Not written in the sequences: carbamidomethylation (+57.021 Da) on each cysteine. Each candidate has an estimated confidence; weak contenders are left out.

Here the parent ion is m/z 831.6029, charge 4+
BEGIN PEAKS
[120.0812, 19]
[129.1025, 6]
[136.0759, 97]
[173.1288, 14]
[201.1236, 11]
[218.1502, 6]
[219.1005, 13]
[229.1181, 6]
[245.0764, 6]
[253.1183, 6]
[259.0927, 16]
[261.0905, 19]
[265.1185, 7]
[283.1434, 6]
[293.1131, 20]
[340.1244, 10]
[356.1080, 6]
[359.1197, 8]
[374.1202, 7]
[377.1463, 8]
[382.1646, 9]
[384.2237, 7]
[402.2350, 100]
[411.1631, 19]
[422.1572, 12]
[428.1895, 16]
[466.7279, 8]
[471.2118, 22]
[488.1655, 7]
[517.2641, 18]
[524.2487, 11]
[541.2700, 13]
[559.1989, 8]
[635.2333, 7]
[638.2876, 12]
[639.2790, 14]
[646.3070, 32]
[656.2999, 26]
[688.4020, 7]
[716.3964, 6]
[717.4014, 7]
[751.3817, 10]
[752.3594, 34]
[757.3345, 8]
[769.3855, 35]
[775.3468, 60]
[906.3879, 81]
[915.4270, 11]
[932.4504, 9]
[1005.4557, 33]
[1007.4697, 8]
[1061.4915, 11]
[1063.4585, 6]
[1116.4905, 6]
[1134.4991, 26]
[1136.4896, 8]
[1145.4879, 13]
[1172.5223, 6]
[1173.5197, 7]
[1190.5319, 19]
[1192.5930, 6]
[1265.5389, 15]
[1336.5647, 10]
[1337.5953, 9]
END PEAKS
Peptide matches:
  QNNAIDIYEEYFNDEEAMEVMEEDPSAK [0.99]
Precursor mass error: +0.6 ppm
Matched intensity: 84%
Protein: Dynein axonemal intermediate chain 2 (DNAI2, Q9GZS0)
Position in protein: 123-150
Protein's organism: Homo sapiens
Order not fixed by the main ion series: Q1-A4, Y11-E16, P25-S26, A27-K28
Fragment annotation:
m/z 120.08: immonium F
m/z 129.10: y1-H2O
m/z 136.08: immonium Y
m/z 201.12: y2-NH3
m/z 218.15: y2
m/z 229.12: int. ID
m/z 245.08: int. DE
m/z 259.09: int. EE
m/z 261.09: int. ME
m/z 265.12: int. YE-CO
m/z 293.11: int. YE
m/z 340.12: b3-NH3
m/z 356.11: int. DEE-H2O
m/z 359.12: int. NDE
m/z 374.12: int. DEE
m/z 377.15: int. FND
m/z 384.22: y4-H2O
m/z 402.24: y4
m/z 411.16: b4-NH3
m/z 422.16: int. YEE
m/z 428.19: b4
m/z 488.17: int. NDEE
m/z 517.26: y5
m/z 524.25: b5-NH3
m/z 541.27: b5
m/z 638.29: b6-H2O
m/z 639.28: b6-NH3
m/z 646.31: y6
m/z 656.30: b6
m/z 752.36: b7-NH3
m/z 757.33: y7-H2O
m/z 769.39: b7
m/z 775.35: y7
m/z 906.39: y8
m/z 915.43: b8-NH3
m/z 932.45: b8
m/z 1005.46: y9
m/z 1061.49: b9
m/z 1116.49: y10-H2O
m/z 1134.50: y10
m/z 1172.52: b10-H2O
m/z 1173.52: b10-H2O isotope
m/z 1190.53: b10
m/z 1265.54: y11
m/z 1336.56: y12

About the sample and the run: The analysed material came from Homo sapiens. Proteolysis was carried out with trypsin. Peptides were fragmented with HCD.